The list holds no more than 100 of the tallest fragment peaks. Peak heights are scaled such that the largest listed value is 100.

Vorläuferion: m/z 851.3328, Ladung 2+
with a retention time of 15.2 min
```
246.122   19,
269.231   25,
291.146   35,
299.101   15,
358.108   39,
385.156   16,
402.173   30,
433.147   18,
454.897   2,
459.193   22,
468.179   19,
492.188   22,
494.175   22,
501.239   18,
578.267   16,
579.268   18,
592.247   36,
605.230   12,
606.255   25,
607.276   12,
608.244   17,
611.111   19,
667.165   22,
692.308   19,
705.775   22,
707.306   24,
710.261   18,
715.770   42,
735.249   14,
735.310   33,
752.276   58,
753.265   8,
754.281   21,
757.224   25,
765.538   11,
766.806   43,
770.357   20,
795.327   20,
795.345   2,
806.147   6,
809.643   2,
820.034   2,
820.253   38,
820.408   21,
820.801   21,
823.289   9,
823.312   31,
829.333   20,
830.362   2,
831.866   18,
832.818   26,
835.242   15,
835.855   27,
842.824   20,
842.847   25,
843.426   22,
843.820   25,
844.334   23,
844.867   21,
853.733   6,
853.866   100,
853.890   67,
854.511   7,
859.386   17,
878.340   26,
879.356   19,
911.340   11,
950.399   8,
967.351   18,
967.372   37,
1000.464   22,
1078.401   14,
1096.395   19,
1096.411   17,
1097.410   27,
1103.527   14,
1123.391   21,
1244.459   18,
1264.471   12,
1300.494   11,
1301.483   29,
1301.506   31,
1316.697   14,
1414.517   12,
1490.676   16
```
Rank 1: C[+57.0215]LQGFEGSAC[+57.0215]QC[+57.0215]ER (almost certain)
Mods: carbamidomethylation on C1, carbamidomethylation on C10 and carbamidomethylation on C12
Chemical formula: C66H104N22O25S3
Error: -11.4 ppm
Explained intensity: 22%
Cleavages seen: 7 of 13
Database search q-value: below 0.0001
Neutral mass: 1700.651 Da
Fragment ions: 752.276 [y5], 967.372 [y8], 592.247 [y4], 735.310 [b6], 823.312 [y6], 402.173 [b3], 705.775 [y12-H2O++], 459.193 [b4], 842.824 [prec-NH3++], 246.122 [a2], 879.356 [b8], 1096.411 [y9], 385.156 [b3-NH3], 735.249 [y5-NH3], 1078.401 [y9-H2O], 1300.494 [y11], 950.399 [b9]

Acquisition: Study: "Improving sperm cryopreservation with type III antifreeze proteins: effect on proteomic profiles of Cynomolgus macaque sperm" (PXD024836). Sample details: organism: Macaca fascicularis; material: sperm. Protein digestion was performed with trypsin. Instrument for these spectra: timsTOF Pro.